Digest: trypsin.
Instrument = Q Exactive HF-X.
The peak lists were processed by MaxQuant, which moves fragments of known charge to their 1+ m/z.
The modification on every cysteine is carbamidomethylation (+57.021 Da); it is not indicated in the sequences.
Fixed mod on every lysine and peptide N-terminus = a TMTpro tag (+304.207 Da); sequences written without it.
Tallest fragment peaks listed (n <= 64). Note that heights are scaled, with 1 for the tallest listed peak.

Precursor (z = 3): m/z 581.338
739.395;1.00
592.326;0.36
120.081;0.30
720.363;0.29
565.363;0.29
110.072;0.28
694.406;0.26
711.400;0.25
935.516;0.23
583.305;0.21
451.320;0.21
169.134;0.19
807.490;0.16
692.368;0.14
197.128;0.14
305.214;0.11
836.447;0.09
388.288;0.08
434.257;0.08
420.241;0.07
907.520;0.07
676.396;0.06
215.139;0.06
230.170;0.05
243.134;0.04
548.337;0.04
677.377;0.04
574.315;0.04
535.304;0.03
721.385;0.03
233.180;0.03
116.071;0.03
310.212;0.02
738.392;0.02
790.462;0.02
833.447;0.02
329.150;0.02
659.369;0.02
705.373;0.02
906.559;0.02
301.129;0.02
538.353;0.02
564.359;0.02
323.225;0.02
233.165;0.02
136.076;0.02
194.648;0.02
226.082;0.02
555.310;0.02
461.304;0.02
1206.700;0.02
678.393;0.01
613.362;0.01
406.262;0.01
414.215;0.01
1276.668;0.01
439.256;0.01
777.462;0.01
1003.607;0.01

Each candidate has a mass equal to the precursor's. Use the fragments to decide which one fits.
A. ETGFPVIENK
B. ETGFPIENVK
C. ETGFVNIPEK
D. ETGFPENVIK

Answer: A

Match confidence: near certain
Peak assignments:
- immonium F, 120.081
- int. PV-CO, 169.134
- int. PV, 197.128
- int. IE-CO, 215.139
- int. IE, 243.134
- tag ion, 305.214
- int. PVI, 310.212
- a1, 406.262
- b1, 434.257
- int. PVIE, 439.256
- y1, 451.320
- b2, 535.304
- y2-NH3, 548.337
- y2, 565.363
- b3-H2O, 574.315
- b3, 592.326
- y3-H2O, 676.396
- y3-NH3, 677.377
- y3, 694.406
- a4, 711.400
- b4-H2O, 721.385
- b4, 739.395
- y4-NH3, 790.462
- y4, 807.490
- b5, 836.447
- y5, 906.559
- a6, 907.520
- b6, 935.516
- y6, 1003.607